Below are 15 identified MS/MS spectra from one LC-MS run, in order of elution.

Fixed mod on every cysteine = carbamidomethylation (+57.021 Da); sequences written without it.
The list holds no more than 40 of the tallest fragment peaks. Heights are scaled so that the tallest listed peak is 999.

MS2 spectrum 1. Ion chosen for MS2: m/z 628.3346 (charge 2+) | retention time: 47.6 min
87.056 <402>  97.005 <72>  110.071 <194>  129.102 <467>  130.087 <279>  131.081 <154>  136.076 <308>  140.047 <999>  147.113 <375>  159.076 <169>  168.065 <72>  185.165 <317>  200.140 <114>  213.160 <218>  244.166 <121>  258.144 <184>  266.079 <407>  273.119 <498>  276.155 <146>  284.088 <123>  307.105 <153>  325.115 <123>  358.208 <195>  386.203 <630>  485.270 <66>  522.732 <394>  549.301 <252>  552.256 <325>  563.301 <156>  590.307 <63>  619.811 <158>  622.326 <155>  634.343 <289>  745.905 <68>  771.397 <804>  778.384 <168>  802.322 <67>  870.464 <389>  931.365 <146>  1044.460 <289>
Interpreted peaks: N immonium (87.056); H immonium (110.071); y_1-H2O (129.102); y_1-NH3 (130.087); a_2 (131.081); y_1 (147.113); b_2 (159.076); LV-CO internal (185.165); LV internal (213.160); y_2-H2O (258.144); b_3 (273.119); y_2 (276.155); a_4 (358.208); b_4 (386.203); b_5 (485.270); y_10++ (549.301); y_5 (563.301); b_6 (622.326); y_6 (634.343); y_7 (771.397); y_8 (870.464)
Peptide: SANLVHATSVEK [99%]

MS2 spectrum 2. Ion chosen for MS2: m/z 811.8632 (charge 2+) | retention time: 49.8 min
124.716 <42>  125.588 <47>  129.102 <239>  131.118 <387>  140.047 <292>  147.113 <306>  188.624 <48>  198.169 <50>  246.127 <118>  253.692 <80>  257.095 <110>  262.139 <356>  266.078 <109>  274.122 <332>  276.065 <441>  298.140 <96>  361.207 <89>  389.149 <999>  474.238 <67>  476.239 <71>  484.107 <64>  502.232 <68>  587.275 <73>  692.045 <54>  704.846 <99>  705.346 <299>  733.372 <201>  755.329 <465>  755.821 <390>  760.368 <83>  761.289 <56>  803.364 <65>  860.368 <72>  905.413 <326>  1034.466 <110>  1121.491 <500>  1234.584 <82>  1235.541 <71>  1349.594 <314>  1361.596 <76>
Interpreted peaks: y_1-H2O (129.102); y_1 (147.113); a_2 (246.127); y_2 (262.139); b_2 (274.122); CD internal (276.065); y_3 (361.207); b_3 (389.149); a_4 (474.238); y_4 (476.239); b_4 (502.232); y_5-H2O (587.275); y_6 (733.372); y_13++ (755.329); y_8 (905.413); y_9 (1034.466); y_10 (1121.491); y_11 (1234.584); y_12 (1349.594); b_12 (1361.596)
Peptide: ICDISEGDKEDVDK [99%]

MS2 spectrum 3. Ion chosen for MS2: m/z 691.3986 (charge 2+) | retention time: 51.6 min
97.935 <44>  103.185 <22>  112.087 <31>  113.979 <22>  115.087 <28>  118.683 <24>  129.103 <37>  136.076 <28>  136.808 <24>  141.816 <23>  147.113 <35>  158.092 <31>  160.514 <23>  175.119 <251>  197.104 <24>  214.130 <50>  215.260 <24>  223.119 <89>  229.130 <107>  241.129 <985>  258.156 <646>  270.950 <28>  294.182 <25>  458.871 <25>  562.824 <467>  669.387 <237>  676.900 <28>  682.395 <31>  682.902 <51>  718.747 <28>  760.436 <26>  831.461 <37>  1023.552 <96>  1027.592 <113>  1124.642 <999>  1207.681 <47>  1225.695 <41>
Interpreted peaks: R-NH3 immonium (112.087); y_1-NH3 (158.092); y_1 (175.119); y_2-NH3 (229.130); b_2-NH3 (241.129); b_2 (258.156); PPV internal (294.182); y_12++ (562.824); precursor-H2O++ (682.395); precursor-H2O++ isotope (682.902); y_8 (760.436); y_9 (831.461); b_11 (1023.552); y_11 (1027.592); y_12 (1124.642); b_13 (1207.681)
Peptide: TRPPVASSAVGLAR [90%]

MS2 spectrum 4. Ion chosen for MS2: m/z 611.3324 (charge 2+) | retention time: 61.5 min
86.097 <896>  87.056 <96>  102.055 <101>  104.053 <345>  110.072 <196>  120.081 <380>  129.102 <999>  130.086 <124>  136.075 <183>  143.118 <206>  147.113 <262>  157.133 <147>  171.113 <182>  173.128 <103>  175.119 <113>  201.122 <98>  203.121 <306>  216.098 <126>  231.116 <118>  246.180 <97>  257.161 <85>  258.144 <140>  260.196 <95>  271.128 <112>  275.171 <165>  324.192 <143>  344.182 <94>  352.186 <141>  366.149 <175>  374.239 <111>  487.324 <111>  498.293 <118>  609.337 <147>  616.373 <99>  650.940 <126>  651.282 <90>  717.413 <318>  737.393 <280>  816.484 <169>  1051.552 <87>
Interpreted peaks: L/I immonium (86.097); N immonium (87.056); Y immonium (136.075); a_2 (143.118); b_2 (171.113); y_1 (175.119); y_5 (609.337); y_6 (737.393); y_9 (1051.552)
Peptide: AVTNVQGLYTR [90%]

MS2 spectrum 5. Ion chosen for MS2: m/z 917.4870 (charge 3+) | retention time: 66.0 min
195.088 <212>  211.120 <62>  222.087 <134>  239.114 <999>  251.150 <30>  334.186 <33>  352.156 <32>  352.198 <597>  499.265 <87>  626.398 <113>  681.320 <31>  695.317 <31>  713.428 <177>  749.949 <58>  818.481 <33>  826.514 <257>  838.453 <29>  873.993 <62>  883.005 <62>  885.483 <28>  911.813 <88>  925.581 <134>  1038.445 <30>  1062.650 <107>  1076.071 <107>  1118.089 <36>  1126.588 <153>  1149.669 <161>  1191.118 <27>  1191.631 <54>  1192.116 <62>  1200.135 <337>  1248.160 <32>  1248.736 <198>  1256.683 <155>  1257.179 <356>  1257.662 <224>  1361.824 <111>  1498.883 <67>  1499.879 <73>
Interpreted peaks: a_2 (211.120); b_2 (239.114); HI internal (251.150); b_3-H2O (334.186); b_3 (352.198); b_4 (499.265); y_6 (626.398); b_12++ (695.317); y_7 (713.428); y_14++ (749.949); y_15++ (818.481); y_8 (826.514); y_16-NH3++ (873.993); precursor-NH3+++ (911.813); y_9 (925.581); y_10 (1062.650); y_20++ (1076.071); y_21-NH3++ (1118.089); y_21++ (1126.588); y_11 (1149.669); y_22-H2O++ (1191.118); y_22++ (1200.135); y_23-NH3++ (1248.160); y_12 (1248.736); y_23++ (1256.683); y_23++ isotope (1257.179); y_13 (1361.824); y_14 (1498.883); y_14 isotope (1499.879)
Peptide: THIFTGNTDQHHIVSHVISPAVIAR [99%]

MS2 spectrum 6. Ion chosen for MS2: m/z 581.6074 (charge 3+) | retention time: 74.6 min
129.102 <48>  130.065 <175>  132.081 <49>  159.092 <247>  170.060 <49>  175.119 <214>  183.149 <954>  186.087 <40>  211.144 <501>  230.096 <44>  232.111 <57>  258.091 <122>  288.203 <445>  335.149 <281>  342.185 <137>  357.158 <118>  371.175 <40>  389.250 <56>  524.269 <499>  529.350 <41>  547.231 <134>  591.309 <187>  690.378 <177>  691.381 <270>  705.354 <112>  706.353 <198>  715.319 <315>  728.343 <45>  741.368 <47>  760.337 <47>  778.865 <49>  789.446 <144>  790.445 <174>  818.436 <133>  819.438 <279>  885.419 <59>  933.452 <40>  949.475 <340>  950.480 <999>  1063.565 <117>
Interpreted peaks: W immonium (159.092); y_1 (175.119); y_2 (335.149); y_4 (547.231); y_6 (715.319); y_13++ (728.343); y_14++ (778.865); y_8 (885.419)
Peptide: WTFQASHGLPAPDCR [99%]

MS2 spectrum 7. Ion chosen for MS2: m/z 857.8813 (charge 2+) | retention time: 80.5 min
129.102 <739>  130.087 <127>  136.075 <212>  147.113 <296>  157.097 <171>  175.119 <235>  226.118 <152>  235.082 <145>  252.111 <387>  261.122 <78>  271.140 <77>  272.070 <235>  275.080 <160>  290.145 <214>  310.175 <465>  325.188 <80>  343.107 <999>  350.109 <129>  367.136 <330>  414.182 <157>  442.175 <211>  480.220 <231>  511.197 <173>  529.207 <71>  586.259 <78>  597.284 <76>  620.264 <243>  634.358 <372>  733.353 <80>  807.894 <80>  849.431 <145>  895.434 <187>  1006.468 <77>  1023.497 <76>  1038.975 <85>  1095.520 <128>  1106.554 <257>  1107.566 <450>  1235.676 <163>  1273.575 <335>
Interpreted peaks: y_1-H2O (129.102); y_1-NH3 (130.087); Y immonium (136.075); y_1 (147.113); PQ internal (226.118); b_2 (272.070); y_2 (310.175); PQV internal (325.188); b_3 (343.107); a_4 (414.182); b_4 (442.175); b_5-H2O (511.197); b_5 (529.207); y_5 (634.358); y_7 (895.434); y_8-NH3 (1006.468); y_8 (1023.497)
Peptide: [Gln->pyro-Glu]-QCAVSYQCTPQVYK [99%]

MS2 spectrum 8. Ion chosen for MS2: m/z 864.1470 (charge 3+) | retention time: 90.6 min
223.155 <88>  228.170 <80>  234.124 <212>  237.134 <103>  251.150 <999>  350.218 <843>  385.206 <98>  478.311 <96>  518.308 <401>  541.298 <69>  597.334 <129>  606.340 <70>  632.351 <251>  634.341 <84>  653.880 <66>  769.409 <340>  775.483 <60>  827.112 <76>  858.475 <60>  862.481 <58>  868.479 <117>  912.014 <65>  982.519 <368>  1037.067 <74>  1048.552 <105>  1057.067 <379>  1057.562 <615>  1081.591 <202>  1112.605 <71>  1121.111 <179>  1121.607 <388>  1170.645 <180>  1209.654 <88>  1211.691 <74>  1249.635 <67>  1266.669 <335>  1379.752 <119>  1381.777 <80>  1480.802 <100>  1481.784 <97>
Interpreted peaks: a_2 (223.155); VK internal (228.170); HV internal (237.134); b_2 (251.150); b_3 (350.218); y_6++ (385.206); b_4 (478.311); y_4 (518.308); y_9++ (541.298); b_11-H2O++ (597.334); b_11++ (606.340); y_5 (632.351); b_12-H2O++ (653.880); y_6 (769.409); b_7 (775.483); precursor-NH3+++ (858.475); y_7 (868.479); y_8 (982.519); b_19++ (1037.067); y_19-NH3++ (1048.552); y_19++ (1057.067); y_19++ isotope (1057.562); y_9 (1081.591); y_20-NH3++ (1112.605); y_20++ (1121.111); y_20++ isotope (1121.607); y_21++ (1170.645); y_10 (1209.654); y_11-NH3 (1249.635); y_11 (1266.669); y_12 (1379.752); b_13 (1381.777); y_13 (1480.802)
Peptide: LHVKPSISTFTLGQVNVHNPFVR [99%]

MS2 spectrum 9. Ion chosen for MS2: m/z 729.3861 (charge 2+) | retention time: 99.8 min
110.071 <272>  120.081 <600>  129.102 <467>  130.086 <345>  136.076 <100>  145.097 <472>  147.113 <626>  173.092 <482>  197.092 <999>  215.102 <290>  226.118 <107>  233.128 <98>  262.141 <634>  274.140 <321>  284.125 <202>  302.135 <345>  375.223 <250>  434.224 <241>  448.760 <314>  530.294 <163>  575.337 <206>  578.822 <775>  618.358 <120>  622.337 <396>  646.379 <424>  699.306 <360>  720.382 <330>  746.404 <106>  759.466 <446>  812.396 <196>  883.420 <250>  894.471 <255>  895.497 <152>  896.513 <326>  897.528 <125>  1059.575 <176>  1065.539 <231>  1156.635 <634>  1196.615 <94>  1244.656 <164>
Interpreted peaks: H immonium (110.071); y_1-H2O (129.102); y_1-NH3 (130.086); Y immonium (136.076); y_1 (147.113); b_2-H2O (197.092); b_2 (215.102); y_2 (262.141); a_3 (274.140); b_3-H2O (284.125); b_3 (302.135); y_3 (375.223); y_8++ (448.760); y_9++ (530.294); y_5 (575.337); y_10++ (578.822); y_11++ (622.337); y_6 (646.379); b_6 (699.306); precursor-H2O++ (720.382); y_7 (759.466); b_7 (812.396); b_8 (883.420); y_8 (896.513); y_9 (1059.575); b_10-H2O (1065.539); y_10 (1156.635); b_11 (1196.615)
Peptide: [Acetyl]-TASPYHIASLLDK [99%]

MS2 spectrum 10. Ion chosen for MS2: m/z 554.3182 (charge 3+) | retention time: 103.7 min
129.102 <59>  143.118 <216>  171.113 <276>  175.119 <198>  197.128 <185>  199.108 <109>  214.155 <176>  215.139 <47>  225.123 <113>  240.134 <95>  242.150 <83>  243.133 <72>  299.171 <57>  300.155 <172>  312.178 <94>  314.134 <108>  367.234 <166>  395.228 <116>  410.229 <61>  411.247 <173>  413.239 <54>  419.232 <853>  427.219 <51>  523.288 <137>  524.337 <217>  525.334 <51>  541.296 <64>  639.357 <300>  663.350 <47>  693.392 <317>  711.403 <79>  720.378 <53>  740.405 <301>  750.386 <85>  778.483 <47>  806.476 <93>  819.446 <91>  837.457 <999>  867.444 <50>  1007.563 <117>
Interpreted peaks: LG-CO internal (143.118); LG internal (171.113); y_1 (175.119); PT internal (199.108); a_2 (214.155); LE-CO internal (215.139); b_2-NH3 (225.123); b_2 (242.150); LE internal (243.133); b_3 (299.171); GLE internal (300.155); y_2 (312.178); PTD internal (314.134); b_4-NH3 (395.228); y_7-H2O++ (410.229); y_3 (411.247); LGLE internal (413.239); y_7++ (419.232); LPTD internal (427.219); b_5-H2O (523.288); b_5 (541.296); y_5 (639.357); PTDIVH internal (663.350); b_7-H2O (693.392); b_7 (711.403); y_6 (740.405); b_8-H2O (806.476); y_7-H2O (819.446); y_7 (837.457); y_9 (1007.563)
Peptide: QLGLELGLPTDIVHR [99%]

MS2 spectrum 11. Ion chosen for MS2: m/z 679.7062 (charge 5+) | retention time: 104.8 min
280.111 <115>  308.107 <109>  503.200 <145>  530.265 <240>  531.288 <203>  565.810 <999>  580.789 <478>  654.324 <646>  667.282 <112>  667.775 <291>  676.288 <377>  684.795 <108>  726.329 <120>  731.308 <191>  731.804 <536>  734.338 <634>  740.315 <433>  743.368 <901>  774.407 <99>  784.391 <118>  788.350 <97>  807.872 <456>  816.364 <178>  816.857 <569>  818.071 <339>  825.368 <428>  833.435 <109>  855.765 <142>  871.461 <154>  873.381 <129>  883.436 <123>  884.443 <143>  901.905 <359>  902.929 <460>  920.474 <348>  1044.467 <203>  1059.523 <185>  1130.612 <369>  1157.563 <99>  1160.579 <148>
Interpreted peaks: FC-CO internal (280.111); FC internal (308.107); y_9++ (530.265); y_4 (531.288); y_10++ (580.789); y_11++ (654.324); b_12-H2O++ (667.282); b_12-NH3++ (667.775); b_12++ (676.288); b_13-H2O++ (731.308); b_13-NH3++ (731.804); y_12++ (734.338); b_13++ (740.315); y_6 (743.368); b_14-NH3++ (788.350); y_13++ (807.872); b_15-H2O++ (816.364); b_15-NH3++ (816.857); b_15++ (825.368); y_7 (871.461); y_15++ (901.905); y_9 (1059.523); y_10 (1160.579)
Peptide: QGSSHDWSHITDQIGMFCFTGMKPDQVER [90%]

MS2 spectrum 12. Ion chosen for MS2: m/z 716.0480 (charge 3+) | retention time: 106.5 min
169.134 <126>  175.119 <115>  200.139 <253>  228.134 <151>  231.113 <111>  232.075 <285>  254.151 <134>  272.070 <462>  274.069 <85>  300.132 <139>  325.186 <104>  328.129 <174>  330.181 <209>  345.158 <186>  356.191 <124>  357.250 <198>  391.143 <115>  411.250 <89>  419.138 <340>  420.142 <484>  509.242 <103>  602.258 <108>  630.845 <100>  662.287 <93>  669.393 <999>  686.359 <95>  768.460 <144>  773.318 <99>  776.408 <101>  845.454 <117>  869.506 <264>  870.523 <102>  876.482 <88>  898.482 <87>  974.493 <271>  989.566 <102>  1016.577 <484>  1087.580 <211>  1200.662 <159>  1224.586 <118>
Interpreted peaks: a_2 (200.139); b_2 (228.134); GGNA internal (300.132); b_3 (356.191); y_3 (357.250); y_6 (669.393); y_7 (768.460); y_8 (869.506); y_9 (1016.577)
Peptide: NLQSFQGGNAIFTVPNTPIK [90%]

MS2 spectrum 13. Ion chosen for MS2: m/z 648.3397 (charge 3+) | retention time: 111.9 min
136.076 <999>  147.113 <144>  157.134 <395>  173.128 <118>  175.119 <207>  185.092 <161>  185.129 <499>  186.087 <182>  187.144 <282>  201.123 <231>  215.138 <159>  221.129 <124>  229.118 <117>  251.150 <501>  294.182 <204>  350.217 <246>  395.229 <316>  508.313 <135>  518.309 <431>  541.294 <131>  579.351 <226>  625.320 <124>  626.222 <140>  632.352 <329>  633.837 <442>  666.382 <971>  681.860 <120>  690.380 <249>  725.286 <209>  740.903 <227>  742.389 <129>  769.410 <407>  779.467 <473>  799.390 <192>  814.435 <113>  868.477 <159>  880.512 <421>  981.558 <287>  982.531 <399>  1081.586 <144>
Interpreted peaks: Y immonium (136.076); y_1 (147.113); a_2 (157.134); LS-CO internal (173.128); b_2 (185.129); AGG internal (186.087); TL-CO internal (187.144); LS internal (201.123); TL internal (215.138); ID internal (229.118); y_2 (294.182); y_3 (395.229); y_4 (508.313); y_5 (579.351); y_6 (666.382); y_7 (779.467); b_10 (799.390); y_8 (880.512); y_9 (981.558)
Peptide: LAIDGGSAGGYTTLSALTFK [99%]

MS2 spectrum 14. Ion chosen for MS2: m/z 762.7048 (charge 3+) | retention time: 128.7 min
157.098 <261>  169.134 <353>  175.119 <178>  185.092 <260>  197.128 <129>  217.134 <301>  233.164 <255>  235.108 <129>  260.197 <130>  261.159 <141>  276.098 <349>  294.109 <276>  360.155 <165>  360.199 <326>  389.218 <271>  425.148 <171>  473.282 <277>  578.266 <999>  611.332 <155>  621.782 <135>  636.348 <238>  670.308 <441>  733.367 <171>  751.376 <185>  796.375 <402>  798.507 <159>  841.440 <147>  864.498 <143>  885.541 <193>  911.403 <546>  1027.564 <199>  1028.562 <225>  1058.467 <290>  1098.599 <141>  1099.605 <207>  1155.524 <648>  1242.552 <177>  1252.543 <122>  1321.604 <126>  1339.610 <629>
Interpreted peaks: PS-CO internal (157.098); PV-CO internal (169.134); y_1 (175.119); PS internal (185.092); PV internal (197.128); a_2 (233.164); b_2 (261.159); PFD internal (360.155); y_3 (360.199); b_3 (389.218); y_4 (473.282); y_9++ (578.266); y_10++ (621.782); y_5 (636.348); y_11++ (670.308); b_7-H2O (733.367); b_7 (751.376); y_6 (796.375); y_7 (911.403); y_8 (1058.467); y_9 (1155.524); y_10 (1242.552); y_11-H2O (1321.604); y_11 (1339.610)
Peptide: FLQFASGPVPSPFDCYLANR [99%]

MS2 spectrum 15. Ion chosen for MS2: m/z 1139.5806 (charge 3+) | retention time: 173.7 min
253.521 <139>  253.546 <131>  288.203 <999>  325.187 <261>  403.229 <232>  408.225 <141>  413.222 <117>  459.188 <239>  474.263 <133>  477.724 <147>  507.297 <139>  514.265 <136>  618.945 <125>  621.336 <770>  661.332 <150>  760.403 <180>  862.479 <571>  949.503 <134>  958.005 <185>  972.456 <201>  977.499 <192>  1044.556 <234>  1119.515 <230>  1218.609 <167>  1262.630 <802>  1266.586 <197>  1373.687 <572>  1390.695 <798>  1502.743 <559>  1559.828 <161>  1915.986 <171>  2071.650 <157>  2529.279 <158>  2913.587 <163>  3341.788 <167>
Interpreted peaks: y_2 (288.203); NLP internal (325.187); y_3 (403.229); b_4 (459.188); y_4 (474.263); PPFTA internal (514.265); y_5 (621.336); PPFTAF internal (661.332); y_7 (862.479); y_17-NH3++ (949.503); y_17++ (958.005); b_9 (972.456); y_8 (977.499); b_10 (1119.515); b_11 (1218.609); y_11 (1262.630); y_12-NH3 (1373.687); y_12 (1390.695); b_14 (1502.743)
Peptide: MPTEPPFTAFVGNLPINTVQGDLDQIFADLR [90%]

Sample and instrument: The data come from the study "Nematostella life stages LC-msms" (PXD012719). Organism of origin: Nematostella vectensis. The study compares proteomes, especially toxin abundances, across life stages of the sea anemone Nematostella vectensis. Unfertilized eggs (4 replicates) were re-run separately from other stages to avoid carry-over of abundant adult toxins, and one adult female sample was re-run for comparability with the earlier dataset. Proteolysis: trypsin. The instrument was Q Exactive, and the fragmentation method was HCD.